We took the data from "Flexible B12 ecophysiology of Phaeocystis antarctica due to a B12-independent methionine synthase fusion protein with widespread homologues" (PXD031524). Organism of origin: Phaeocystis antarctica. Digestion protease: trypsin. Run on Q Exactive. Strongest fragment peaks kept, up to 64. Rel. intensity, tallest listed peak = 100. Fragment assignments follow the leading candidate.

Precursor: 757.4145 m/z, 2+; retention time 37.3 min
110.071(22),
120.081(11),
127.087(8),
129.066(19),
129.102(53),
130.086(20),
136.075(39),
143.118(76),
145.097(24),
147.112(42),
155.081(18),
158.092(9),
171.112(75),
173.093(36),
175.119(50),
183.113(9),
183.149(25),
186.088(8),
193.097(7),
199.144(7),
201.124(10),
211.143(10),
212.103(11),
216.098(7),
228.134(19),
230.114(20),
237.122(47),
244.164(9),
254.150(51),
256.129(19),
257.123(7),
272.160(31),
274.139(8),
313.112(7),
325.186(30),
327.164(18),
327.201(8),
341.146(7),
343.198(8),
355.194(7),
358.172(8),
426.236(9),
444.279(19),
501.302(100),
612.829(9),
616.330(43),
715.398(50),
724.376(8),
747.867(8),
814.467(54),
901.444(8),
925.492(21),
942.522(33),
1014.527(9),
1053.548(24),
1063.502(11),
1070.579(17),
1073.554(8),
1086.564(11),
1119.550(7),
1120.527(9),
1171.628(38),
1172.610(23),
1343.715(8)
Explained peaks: 147.112 = y1+; 444.279 = y4+; 501.302 = y5+; 616.330 = y6+; 715.398 = y7+; 814.467 = y8+; 942.522 = y9+; 1070.579 = y10+; 1171.628 = y11+; 1343.715 = y13+; 171.112 = b2+; 272.160 = b3+; 343.198 = b4+; 129.102 = y1-H2O+; 130.086 = y1-NH3+; 925.492 = y9-NH3+; 1053.548 = y10-NH3+; 612.829 = y12-H2O++; 254.150 = b3-H2O+; 325.186 = b4-H2O+; 426.236 = b5-H2O+; 143.118 = a2+; 244.164 = a3+; 127.087 = int GP-CO; 145.097 = int TA-CO; 155.081 = int GP; 173.093 = int TA; 183.113 = int VT-H2O; 199.144 = int VV; 201.124 = int VT; 212.103 = int TQ-H2O; 228.134 = int QV; 230.114 = int TQ; 256.129 = int TAT-H2O; 257.123 = int QQ; 274.139 = int TAT; 327.201 = int QVV; 355.194 = int GPSI; 358.172 = int TQQ
Best candidate: AVTATQQVVDGPSIK (0.99)
Elemental formula: C65H112N18O23 | Monoisotopic mass: 1512.8148 Da | Precursor mass error: -0.2 ppm | Share of listed intensity explained: 73% | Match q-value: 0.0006 | Species: Phaeocystis antarctica | Measured neutral mass: 1512.814 Da | Cleavage: one end was not made by the enzyme | Order not fixed by the main ion series: A1-V2, P12-I14